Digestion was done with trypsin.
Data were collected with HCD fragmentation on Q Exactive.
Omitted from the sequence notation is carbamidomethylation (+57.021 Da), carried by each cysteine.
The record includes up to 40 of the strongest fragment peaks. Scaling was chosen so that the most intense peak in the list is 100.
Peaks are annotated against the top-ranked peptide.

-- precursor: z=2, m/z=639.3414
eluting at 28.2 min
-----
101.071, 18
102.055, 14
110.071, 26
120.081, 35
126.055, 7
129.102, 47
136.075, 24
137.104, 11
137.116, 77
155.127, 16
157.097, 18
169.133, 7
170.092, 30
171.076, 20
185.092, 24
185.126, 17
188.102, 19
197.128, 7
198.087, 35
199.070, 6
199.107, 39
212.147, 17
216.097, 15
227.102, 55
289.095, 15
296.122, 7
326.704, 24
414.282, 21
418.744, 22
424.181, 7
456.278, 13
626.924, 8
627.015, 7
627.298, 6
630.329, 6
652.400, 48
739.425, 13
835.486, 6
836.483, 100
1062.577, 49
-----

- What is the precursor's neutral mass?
  Neutral mass = 2 × (m/z − 1.00728) = 1276.668 Da.

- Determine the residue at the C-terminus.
  The residue is arginine (R).

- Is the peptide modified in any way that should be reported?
  Yes, the peptide has a heavy SILAC label on R12.

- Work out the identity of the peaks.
  101.071: a1, 102.055: immonium E, 157.097: int SP-CO, 169.133: int PV-CO, 185.092: int SP, 185.126: y1, 188.102: a2, 197.128: int PV, 198.087: b2-H2O, 199.070: b2-NH3, 199.107: int PE-CO, 216.097: b2, 227.102: int PE, 296.122: b3-NH3, 326.704: y6++, 418.744: y8++, 424.181: b4-H2O, 456.278: y4, 630.329: p-H2O++, 652.400: y6, 739.425: y7, 836.483: y8, 1062.577: y10

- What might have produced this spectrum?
  1. QSPEPSPVTLGR[Label:13C(6)15N(4)], probability 99%

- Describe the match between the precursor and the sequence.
  Calculated m/z 639.3398 implies an error of +2.5 ppm.